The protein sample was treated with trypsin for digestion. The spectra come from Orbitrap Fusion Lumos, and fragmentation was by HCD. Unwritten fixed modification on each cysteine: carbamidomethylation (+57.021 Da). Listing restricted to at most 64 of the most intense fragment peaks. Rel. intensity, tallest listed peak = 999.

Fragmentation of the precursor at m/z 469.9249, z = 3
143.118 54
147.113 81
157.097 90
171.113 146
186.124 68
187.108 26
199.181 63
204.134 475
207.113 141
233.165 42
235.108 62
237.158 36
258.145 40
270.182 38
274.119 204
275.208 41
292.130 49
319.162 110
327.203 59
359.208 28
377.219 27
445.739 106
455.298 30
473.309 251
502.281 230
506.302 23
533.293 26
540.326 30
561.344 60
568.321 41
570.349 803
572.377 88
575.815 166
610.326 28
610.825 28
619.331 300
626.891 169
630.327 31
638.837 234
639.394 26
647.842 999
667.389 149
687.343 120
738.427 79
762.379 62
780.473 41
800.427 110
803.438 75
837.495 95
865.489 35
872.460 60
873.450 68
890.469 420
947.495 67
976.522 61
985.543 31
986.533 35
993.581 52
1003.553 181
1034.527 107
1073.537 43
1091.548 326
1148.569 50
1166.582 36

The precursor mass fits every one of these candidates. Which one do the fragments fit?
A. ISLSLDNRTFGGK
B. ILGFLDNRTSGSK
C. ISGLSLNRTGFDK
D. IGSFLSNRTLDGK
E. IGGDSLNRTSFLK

It is D, IGSFLSNRTLDGK. The number of matched b and y ions is 3 for A, 2 for B, 4 for C, 15 for D and 7 for E.

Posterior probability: 0.99
Identified fragments:
143.12 → a2
147.11 → y1
171.11 → b2
186.12 → y2-H2O
187.11 → y2-NH3
204.13 → y2
207.11 → int SF-CO
235.11 → int SF
258.15 → b3
274.12 → int GSF-H2O
292.13 → int GSF
319.16 → y3
445.74 → y8²⁺
502.28 → y9²⁺
533.29 → y5
575.82 → y10²⁺
610.33 → y11-H2O²⁺
610.83 → y11-H2O²⁺ 13C
619.33 → y11²⁺
638.84 → y12-H2O²⁺
647.84 → y12²⁺
803.44 → y7
872.46 → y8-H2O
873.45 → y8-NH3
890.47 → y8
976.52 → b9
985.54 → y9-H2O
986.53 → y9-NH3
1003.55 → y9